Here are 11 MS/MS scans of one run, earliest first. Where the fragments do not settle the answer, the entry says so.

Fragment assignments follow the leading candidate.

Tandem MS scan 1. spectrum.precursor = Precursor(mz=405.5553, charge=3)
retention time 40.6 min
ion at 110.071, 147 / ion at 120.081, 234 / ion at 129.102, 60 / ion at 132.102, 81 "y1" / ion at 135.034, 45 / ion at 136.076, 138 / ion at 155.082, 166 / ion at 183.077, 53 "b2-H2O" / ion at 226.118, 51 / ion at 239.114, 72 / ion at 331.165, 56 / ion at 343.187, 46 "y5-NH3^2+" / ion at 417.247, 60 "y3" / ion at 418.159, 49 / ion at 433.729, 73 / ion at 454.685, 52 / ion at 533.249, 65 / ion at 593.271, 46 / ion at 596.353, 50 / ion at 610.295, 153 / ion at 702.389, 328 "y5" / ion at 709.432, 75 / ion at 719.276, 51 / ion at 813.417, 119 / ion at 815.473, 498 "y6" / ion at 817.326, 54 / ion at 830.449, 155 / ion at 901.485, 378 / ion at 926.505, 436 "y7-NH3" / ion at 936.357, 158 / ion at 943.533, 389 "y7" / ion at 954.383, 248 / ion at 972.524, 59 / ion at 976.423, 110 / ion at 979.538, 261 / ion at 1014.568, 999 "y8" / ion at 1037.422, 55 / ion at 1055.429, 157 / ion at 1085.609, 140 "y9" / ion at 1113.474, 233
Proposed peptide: EAAQLREERL
ID confidence: 0.99
Mass error: +2.1 ppm
Backbone bonds with an ion: 7 of 9
Species: Homo sapiens
Observed mass: 1213.644 Da

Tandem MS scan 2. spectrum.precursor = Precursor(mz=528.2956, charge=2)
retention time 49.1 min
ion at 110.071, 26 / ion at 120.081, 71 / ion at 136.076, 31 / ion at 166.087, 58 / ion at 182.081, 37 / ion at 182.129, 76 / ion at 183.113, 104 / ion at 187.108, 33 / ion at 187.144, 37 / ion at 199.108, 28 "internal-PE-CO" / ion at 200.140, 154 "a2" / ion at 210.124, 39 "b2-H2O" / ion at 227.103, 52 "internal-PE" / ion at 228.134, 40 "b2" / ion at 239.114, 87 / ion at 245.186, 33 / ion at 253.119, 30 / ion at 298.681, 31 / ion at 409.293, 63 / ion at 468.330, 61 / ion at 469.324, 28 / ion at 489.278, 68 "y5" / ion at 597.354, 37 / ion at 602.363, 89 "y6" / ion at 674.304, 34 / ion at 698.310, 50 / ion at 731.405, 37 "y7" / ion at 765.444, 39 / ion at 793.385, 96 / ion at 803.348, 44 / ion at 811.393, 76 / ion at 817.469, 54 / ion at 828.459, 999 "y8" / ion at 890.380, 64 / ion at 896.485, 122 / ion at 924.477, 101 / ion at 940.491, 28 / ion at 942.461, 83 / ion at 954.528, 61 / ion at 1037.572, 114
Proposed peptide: QVPEISGVAR
ID confidence: 0.90
Mass error: -0.4 ppm
Backbone bonds with an ion: 4 of 9
Species: Homo sapiens
Observed mass: 1054.577 Da
Looks chimeric with: THEDSKILL (2+, m/z 528.29): 239.11 is b2, 245.19 is y2, 698.31 is b6, 811.39 is b7, 817.47 is y7, 924.48 is b8, 954.53 is y8

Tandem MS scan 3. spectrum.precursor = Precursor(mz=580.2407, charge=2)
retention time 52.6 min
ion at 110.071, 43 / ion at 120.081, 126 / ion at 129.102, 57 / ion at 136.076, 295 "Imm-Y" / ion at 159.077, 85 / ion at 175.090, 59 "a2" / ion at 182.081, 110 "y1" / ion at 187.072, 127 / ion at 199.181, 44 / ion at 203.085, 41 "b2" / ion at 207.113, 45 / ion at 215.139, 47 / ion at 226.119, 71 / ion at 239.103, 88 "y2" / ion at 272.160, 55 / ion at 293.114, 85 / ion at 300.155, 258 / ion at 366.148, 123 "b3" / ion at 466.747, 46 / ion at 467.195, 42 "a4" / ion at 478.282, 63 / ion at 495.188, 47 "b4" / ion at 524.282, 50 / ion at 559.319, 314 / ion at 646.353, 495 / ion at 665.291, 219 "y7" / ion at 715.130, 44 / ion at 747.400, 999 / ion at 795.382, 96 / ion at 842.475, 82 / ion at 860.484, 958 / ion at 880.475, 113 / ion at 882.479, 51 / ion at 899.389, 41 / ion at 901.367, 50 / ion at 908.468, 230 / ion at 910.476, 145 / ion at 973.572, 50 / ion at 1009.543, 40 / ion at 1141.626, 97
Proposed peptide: MAYEPQGGSGY
ID confidence: 0.99
Mass error: +1.4 ppm
Backbone bonds with an ion: 5 of 10
Species: Homo sapiens
Observed mass: 1158.467 Da

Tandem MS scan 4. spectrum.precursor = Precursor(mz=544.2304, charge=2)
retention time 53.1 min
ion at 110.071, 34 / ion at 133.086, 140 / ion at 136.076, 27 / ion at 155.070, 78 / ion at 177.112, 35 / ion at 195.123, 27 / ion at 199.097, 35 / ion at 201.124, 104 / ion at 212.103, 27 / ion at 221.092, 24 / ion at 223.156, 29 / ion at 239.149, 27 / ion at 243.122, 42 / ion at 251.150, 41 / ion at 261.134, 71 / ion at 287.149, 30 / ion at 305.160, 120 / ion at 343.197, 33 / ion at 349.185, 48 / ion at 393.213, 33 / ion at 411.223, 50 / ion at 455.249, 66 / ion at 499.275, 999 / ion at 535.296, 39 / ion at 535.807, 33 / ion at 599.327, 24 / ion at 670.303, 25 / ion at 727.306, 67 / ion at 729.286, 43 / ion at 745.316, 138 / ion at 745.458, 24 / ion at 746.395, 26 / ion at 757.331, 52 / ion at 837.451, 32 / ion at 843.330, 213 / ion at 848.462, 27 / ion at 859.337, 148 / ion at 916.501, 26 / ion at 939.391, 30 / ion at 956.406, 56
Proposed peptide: no peptide assigned
Observed mass: 1086.446 Da

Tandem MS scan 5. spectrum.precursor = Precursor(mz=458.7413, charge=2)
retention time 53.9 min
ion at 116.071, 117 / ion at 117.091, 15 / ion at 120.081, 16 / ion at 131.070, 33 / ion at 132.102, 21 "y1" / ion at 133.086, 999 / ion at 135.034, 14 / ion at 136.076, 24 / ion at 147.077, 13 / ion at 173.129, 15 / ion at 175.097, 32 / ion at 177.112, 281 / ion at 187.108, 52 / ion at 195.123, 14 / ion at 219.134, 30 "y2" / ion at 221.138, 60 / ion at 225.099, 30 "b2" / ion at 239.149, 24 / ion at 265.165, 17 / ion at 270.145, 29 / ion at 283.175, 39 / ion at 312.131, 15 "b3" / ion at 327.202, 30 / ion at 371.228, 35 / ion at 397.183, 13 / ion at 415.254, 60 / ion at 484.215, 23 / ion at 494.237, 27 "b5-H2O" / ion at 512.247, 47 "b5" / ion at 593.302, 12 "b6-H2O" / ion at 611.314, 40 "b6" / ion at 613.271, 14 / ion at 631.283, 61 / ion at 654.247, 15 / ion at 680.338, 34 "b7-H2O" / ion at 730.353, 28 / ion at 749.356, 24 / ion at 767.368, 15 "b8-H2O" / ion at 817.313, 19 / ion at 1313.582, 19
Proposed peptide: SHSSLVSSI
ID confidence: 0.90
Mass error: +2.1 ppm
Backbone bonds with an ion: 6 of 8
Species: Homo sapiens
Observed mass: 915.468 Da

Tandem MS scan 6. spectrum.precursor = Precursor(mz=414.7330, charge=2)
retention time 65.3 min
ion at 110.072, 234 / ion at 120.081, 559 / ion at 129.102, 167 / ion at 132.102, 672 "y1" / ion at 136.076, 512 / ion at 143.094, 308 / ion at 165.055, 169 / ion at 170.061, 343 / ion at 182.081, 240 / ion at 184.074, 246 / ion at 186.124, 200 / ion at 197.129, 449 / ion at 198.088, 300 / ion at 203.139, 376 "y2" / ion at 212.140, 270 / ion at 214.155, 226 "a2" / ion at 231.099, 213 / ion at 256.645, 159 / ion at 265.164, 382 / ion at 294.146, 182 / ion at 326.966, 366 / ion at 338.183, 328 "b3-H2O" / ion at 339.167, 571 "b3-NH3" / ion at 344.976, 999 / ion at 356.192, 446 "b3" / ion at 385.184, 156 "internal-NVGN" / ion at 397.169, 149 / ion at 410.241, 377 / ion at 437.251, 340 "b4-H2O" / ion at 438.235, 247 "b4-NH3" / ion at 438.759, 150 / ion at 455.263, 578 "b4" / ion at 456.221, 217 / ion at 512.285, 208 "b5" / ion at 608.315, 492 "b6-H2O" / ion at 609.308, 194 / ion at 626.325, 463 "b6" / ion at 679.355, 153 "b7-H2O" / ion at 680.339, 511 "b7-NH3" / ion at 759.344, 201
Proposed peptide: QINVGNAL
ID confidence: 0.95
Mass error: +1.6 ppm
Backbone bonds with an ion: 5 of 7
Species: Homo sapiens
Observed mass: 827.451 Da

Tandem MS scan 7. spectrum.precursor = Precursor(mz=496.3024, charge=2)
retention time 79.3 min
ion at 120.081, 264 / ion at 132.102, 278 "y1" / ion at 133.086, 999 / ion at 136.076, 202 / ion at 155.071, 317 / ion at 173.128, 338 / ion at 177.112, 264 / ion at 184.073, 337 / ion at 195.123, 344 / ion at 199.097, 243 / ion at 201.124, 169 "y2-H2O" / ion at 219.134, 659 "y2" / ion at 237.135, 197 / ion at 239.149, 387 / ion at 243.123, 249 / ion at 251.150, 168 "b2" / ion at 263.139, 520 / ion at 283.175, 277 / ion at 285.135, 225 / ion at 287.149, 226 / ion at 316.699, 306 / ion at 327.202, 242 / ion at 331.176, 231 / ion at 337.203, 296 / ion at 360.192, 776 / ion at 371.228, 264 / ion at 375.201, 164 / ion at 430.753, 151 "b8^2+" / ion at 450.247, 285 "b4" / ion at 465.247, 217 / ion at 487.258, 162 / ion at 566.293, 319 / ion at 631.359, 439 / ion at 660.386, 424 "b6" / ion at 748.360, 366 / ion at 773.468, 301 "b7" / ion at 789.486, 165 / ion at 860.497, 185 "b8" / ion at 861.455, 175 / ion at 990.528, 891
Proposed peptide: LHAQPIISI
ID confidence: 0.99
Mass error: +4.1 ppm
Backbone bonds with an ion: 5 of 8
Species: Homo sapiens
Observed mass: 990.590 Da

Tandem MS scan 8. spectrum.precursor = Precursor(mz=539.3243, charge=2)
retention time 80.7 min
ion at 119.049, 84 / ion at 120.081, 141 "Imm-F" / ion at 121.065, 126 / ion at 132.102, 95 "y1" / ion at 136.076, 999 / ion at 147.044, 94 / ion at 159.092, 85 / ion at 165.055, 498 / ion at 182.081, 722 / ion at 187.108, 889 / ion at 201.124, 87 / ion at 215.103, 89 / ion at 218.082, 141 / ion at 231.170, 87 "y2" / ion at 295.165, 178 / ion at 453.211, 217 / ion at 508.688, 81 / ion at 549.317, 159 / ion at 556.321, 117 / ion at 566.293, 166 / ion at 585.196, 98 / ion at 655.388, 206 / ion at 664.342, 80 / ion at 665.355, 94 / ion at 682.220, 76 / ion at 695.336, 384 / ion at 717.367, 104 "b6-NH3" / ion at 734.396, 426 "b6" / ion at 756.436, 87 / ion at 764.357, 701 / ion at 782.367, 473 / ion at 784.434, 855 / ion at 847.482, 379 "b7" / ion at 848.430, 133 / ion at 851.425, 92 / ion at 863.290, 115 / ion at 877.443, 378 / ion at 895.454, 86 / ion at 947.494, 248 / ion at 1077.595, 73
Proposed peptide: KLVFDMLVL
ID confidence: 0.30
Observed mass: 1076.634 Da

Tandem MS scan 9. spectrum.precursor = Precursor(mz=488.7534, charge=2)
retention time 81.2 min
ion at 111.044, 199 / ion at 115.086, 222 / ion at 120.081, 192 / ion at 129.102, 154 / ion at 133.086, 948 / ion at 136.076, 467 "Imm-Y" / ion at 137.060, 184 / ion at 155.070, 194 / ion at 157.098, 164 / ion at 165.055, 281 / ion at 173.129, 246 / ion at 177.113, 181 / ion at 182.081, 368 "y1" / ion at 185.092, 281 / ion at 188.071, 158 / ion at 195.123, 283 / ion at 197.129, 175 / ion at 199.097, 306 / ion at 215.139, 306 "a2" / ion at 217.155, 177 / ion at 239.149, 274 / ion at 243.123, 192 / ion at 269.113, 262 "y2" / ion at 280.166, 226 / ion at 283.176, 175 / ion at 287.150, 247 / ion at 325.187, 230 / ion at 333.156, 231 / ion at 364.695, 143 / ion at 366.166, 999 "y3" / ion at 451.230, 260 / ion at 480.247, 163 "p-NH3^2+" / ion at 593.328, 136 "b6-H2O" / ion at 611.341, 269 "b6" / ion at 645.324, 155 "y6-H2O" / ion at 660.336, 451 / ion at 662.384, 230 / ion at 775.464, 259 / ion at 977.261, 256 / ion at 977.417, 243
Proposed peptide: ELAPSLPSY
ID confidence: 0.80
Observed mass: 975.492 Da

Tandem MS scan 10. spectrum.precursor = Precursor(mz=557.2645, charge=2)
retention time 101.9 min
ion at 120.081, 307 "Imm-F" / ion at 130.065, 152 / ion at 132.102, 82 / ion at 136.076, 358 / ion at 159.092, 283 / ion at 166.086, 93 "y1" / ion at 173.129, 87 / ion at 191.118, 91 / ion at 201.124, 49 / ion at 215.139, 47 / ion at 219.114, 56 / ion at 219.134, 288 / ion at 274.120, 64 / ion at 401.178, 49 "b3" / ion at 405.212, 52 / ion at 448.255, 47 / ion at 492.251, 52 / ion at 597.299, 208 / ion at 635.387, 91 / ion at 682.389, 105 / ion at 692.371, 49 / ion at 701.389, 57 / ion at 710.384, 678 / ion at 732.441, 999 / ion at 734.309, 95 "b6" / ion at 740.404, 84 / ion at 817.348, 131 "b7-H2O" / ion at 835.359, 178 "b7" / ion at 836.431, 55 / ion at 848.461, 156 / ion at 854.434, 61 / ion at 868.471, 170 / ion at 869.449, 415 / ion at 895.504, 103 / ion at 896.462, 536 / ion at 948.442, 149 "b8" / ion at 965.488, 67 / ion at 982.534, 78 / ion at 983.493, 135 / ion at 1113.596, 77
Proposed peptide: ERDAFDTLF
ID confidence: 0.80
Observed mass: 1112.514 Da

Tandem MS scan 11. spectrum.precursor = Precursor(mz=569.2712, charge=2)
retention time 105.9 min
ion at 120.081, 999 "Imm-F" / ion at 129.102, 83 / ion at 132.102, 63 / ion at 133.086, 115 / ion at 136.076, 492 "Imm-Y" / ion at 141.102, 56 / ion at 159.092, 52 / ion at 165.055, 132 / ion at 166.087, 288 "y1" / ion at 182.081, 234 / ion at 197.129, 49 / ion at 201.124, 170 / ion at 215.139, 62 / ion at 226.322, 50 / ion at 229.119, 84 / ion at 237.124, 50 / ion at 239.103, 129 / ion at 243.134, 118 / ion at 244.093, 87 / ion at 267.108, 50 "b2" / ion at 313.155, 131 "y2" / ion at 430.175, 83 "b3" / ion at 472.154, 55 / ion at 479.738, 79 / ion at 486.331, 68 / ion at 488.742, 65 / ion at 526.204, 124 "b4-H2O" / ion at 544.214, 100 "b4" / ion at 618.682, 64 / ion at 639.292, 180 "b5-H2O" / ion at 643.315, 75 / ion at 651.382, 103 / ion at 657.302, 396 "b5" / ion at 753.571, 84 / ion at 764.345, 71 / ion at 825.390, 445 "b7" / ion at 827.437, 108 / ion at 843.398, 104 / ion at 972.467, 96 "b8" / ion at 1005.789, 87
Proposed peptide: EHYNIPAFF
ID confidence: 0.99
Mass error: -1.1 ppm
Backbone bonds with an ion: 6 of 8
Species: Homo sapiens
Observed mass: 1136.528 Da

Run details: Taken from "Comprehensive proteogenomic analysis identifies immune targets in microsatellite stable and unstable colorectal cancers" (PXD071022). Sample origin: Homo sapiens. Conditions of this sample: material: primary tumor tissue (colon); clinical group: colorectal adenocarcinoma; extract: HLA class I peptides (W6/32 immunoprecipitation). The peptides went into the measurement without being digested by a protease. The spectra were recorded on Orbitrap Ascend.